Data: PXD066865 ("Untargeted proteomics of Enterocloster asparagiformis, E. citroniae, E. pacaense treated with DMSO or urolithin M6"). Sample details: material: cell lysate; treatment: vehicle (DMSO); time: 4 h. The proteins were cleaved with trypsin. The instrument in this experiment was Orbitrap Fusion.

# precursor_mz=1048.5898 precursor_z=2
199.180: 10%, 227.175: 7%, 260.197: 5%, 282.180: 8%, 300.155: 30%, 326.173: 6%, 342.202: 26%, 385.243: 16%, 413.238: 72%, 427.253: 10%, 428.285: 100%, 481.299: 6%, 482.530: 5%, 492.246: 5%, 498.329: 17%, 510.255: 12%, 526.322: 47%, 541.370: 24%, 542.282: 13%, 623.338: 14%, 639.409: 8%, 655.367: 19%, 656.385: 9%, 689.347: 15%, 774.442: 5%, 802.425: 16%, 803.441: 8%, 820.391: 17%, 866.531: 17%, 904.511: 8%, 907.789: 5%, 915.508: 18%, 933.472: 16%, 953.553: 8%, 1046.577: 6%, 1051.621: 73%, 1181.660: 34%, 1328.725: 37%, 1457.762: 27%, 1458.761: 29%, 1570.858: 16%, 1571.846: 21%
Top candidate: LLDAIIEFMPSPLDIPAIK
How sure: very high, 99%
Modified residues: none; Monoisotopic mass: 2095.1639 Da; Bonds covered: 12 of 18; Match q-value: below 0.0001; From protein: Elongation factor G (fusA, C0D873); Organism: [Clostridium] asparagiforme; Residues the ladder does not order: M9-P10, P12-D14, P16-A17, I18-K19
Identified fragments:
199.180: 10% [a2], 227.175: 7% [b2], 260.197: 5% [y2], 282.180: 8% [int(IPA)], 300.155: 30% [int(LDA)], 326.173: 6% [int(PLD)], 342.202: 26% [b3], 385.243: 16% [a4], 413.238: 72% [b4], 427.253: 10% [int(AIIE)], 428.285: 100% [y4], 481.299: 6% [unassigned], 482.530: 5% [unassigned], 492.246: 5% [unassigned], 498.329: 17% [a5], 510.255: 12% [int(PSPLD)], 526.322: 47% [b5], 541.370: 24% [y5], 542.282: 13% [unassigned], 623.338: 14% [int(PSPLDI)], 639.409: 8% [b6], 655.367: 19% [unassigned], 656.385: 9% [unassigned], 689.347: 15% [unassigned], 774.442: 5% [unassigned], 802.425: 16% [unassigned], 803.441: 8% [unassigned], 820.391: 17% [unassigned], 866.531: 17% [y8], 904.511: 8% [unassigned], 907.789: 5% [unassigned], 915.508: 18% [b8], 933.472: 16% [unassigned], 953.553: 8% [y9], 1046.577: 6% [unassigned], 1051.621: 73% [unassigned], 1181.660: 34% [y11], 1328.725: 37% [y12], 1457.762: 27% [y13], 1458.761: 29% [y13 isotope], 1570.858: 16% [y14], 1571.846: 21% [unassigned]